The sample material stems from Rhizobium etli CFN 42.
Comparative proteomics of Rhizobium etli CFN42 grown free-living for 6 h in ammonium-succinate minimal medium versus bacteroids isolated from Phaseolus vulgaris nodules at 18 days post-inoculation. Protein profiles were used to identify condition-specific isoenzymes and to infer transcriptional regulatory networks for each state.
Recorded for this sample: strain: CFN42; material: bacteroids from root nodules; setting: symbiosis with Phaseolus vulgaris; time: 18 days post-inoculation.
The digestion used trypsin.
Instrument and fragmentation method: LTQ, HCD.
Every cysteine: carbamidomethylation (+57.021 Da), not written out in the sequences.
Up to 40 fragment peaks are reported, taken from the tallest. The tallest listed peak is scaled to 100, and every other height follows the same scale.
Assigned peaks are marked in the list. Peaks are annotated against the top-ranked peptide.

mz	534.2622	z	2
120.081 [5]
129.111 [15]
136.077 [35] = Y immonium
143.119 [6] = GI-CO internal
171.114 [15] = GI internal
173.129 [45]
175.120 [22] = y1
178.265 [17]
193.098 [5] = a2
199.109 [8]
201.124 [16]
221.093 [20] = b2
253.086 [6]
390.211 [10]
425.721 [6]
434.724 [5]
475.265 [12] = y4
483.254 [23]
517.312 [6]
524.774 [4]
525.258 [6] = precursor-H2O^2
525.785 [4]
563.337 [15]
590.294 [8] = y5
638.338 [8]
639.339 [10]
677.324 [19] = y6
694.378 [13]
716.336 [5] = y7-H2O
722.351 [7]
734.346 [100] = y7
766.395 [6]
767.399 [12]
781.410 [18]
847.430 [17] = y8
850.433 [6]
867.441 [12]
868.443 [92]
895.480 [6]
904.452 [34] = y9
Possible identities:
#1 YGIGSDSNVR: 99%
Formula: C44H70N14O17 | Monoisotopic mass: 1066.5043 Da | Mass error: +5.2 ppm | Bond coverage: 7 of 9 | Precursor neutral mass: 1066.510 Da | Order not shown by the fragments: S7-V9